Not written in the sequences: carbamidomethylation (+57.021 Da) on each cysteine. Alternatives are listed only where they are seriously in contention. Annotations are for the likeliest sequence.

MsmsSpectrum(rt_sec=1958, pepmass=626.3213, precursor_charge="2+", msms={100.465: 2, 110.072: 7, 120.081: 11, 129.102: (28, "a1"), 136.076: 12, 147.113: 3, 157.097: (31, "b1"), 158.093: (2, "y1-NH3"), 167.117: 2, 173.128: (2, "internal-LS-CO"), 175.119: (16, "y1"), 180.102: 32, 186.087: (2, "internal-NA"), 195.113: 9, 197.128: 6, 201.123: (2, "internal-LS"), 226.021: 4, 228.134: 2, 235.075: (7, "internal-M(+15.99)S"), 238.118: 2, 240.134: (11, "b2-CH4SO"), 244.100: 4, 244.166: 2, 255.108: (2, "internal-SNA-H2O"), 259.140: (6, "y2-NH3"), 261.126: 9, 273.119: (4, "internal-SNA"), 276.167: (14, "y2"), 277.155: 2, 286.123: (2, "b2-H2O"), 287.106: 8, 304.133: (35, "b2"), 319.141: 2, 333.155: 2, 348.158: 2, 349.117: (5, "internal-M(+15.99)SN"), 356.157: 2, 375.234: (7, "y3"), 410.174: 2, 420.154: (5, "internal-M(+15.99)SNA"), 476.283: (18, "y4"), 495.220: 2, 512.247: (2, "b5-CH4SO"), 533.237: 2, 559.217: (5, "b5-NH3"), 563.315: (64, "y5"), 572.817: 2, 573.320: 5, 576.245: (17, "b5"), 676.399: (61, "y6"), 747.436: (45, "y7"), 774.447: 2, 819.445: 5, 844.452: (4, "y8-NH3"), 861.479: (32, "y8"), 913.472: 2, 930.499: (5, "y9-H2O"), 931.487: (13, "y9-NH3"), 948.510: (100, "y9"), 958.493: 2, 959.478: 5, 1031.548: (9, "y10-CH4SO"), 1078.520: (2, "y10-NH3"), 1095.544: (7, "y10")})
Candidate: (+43.01)-LM(+15.99)SNALSTVTR, leaning, 75%; or anything else, doubtful, 25%

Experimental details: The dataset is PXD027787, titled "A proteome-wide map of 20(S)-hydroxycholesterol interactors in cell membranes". The sample originates from Mus musculus. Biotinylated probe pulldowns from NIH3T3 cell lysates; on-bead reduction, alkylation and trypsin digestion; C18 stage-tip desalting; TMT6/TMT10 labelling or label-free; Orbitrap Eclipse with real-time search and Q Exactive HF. Sample details: strain: NIH3T3; material: cell lysate; extract: biotinylated 20(S)-hydroxycholesterol probe pulldown. Cleavage enzyme: trypsin. The peptide ions were fragmented by HCD.